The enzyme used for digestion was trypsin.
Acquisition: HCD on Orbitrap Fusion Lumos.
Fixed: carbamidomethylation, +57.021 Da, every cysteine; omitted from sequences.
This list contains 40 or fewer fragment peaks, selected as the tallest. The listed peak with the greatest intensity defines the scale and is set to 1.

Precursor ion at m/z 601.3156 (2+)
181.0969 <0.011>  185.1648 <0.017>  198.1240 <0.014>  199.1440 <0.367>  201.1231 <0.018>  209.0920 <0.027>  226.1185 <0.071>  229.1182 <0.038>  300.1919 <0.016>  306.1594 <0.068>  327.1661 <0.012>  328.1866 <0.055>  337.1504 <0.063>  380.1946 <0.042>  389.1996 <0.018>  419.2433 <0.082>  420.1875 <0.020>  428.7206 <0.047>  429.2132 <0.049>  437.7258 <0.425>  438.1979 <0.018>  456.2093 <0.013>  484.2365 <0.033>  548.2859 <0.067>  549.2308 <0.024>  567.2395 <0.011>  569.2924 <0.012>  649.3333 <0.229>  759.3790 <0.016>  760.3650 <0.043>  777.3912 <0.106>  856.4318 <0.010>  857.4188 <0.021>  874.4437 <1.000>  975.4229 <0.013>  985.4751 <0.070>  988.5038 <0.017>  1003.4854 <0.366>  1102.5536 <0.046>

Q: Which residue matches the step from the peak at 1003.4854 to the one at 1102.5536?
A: With a residue mass of 99.0684, valine (V) matches the gap of 99.0682.

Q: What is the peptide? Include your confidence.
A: VVEPQTEIMR
Reliability: 99%

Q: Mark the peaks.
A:
internal-PQ-CO	198.12
b2	199.14
internal-VE-CO	201.12
internal-PQ	226.12
internal-VE	229.12
a3	300.19
y2	306.16
internal-PQT	327.17
b3	328.19
y6-H2O++	380.19
y6++	389.20
y3	419.24
y7-H2O++	428.72
y7-NH3++	429.21
y7++	437.73
internal-EPQT	456.21
y4	548.29
internal-PQTEI	569.29
y5	649.33
y6-H2O	759.38
y6-NH3	760.37
y6	777.39
y7-H2O	856.43
y7-NH3	857.42
y7	874.44
y8-H2O	985.48
y8	1003.49
y9	1102.55

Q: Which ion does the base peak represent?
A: The peak at m/z 874.4437 is the ion y7, which here means the last 7 residues (PQTEIMR), charge 1+.

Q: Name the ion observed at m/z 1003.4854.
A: m/z 1003.4854 is y8: the last 8 residues (EPQTEIMR), charge 1+.